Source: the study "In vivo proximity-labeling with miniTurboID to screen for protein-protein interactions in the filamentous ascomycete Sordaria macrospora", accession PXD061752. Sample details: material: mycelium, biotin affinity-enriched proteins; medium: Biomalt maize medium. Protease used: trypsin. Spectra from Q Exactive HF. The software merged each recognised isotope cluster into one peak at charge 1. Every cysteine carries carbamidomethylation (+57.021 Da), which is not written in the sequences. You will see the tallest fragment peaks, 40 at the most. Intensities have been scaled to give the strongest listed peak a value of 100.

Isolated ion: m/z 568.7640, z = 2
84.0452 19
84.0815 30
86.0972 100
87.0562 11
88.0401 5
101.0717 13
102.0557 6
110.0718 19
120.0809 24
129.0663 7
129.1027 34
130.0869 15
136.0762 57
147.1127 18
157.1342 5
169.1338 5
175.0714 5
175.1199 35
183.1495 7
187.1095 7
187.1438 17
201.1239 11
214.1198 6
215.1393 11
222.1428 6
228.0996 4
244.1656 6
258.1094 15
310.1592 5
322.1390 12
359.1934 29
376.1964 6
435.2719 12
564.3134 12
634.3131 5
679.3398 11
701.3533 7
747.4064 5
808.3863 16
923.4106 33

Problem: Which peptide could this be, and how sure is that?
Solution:
  GGVDEDEFLR (confidence 99%)

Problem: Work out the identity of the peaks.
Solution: {"86.0972": "imm L/I", "175.1199": "y1", "923.4106": "y7", "120.0809": "imm F", "84.0452": "imm E-H2O", "808.3863": "y6", "435.2719": "y3", "564.3134": "y4", "87.0562": "a2", "679.3398": "y5", "214.1198": "b3", "102.0557": "imm E", "88.0401": "imm D"}

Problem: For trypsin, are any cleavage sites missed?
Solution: No, none.

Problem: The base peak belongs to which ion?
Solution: The ion imm L/I gives the peak at m/z 86.0972; it corresponds to the immonium ion of leucine or isoleucine.